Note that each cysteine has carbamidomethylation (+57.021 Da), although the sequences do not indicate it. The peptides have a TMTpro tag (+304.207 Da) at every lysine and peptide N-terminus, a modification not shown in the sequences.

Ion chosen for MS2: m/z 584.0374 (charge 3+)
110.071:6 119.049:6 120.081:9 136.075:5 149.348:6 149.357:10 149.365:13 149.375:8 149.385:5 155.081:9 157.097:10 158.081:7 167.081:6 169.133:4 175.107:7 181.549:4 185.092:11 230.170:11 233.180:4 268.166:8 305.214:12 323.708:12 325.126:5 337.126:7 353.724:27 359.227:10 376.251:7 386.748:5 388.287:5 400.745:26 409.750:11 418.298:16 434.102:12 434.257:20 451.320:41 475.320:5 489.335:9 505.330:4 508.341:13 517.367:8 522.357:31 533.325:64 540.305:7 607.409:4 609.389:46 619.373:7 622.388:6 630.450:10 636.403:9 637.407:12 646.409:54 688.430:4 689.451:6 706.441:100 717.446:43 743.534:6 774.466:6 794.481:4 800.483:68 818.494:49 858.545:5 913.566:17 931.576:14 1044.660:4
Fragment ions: 451.320: y1 +K; 522.357: y2 +A; 609.389: y3 +S; 706.441: y4 +P; 353.724: y4²⁺; 434.257: b1 +E; 533.325: b2 +V; 646.409: b3 +I; 717.446: b4 +A; 818.494: b5 +T; 931.576: b6 +L; 1044.660: b7 +L; 688.430: y4-H2O; 800.483: b5-H2O; 913.566: b6-H2O; 505.330: a2; 689.451: a4; 157.097: internal PS-CO; 167.081: internal PS-H2O; 185.092: internal PS; 305.214: cleaved tag
Candidate: EVIATLLPSAK [0.99]
Elemental formula: C68[13C]14H142N14[15N]4O22
Error: +0.4 ppm
Intensity explained: 65%
Protein: Motile sperm domain-containing protein 1 (Mospd1, Q8VEL0)
Observed mass: 1749.090 Da
Stretches of unproven order: none

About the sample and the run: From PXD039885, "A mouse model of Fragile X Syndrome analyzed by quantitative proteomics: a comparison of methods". The biological source of the sample is Mus musculus. Conditions of this sample: material: cerebellum; tmt mix: wild type and Fmr1 knockout. The digestion used trypsin. These are HCD spectra acquired on Orbitrap Eclipse.